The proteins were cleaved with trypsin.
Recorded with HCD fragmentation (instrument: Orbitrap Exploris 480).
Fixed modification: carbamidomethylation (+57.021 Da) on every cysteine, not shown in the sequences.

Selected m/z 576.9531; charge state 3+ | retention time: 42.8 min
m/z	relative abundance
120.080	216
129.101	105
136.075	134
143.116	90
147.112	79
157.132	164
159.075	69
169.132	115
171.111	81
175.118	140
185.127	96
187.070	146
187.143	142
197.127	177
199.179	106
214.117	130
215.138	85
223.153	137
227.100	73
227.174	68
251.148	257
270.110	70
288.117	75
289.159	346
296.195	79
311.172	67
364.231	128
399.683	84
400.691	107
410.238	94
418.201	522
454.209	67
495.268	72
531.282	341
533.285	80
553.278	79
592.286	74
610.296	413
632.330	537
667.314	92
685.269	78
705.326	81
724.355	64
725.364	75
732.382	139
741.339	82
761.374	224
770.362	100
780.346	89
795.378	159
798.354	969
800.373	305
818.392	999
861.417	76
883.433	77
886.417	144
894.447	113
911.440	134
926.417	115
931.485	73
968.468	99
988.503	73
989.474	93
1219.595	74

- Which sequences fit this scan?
  1. HLIMDMGIGETLEGGR - 0.99

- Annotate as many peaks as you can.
  143.12 internal-GI-CO, 159.08 internal-GE-CO, 171.11 internal-GI, 175.12 y1, 187.07 internal-GE, 187.14 internal-TL-CO, 197.13 internal-TL-H2O, 199.18 internal-LI-CO, 215.14 internal-TL, 223.15 a2, 227.17 internal-LI, 251.15 b2, 288.12 internal-GET, 289.16 y3, 364.23 b3, 399.68 b7++, 400.69 y8-H2O++, 418.20 y4, 495.27 b4, 531.28 y5, 592.29 b5-H2O, 610.30 b5, 632.33 y6, 741.34 b6, 761.37 y7, 770.36 a7, 780.35 b7-H2O, 798.35 b7, 800.37 y8-H2O, 818.39 y8, 911.44 b8, 931.49 y9, 968.47 b9, 988.50 y10

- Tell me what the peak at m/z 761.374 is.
  The peak at m/z 761.374 is y7: the last 7 residues (ETLEGGR), charge 1+.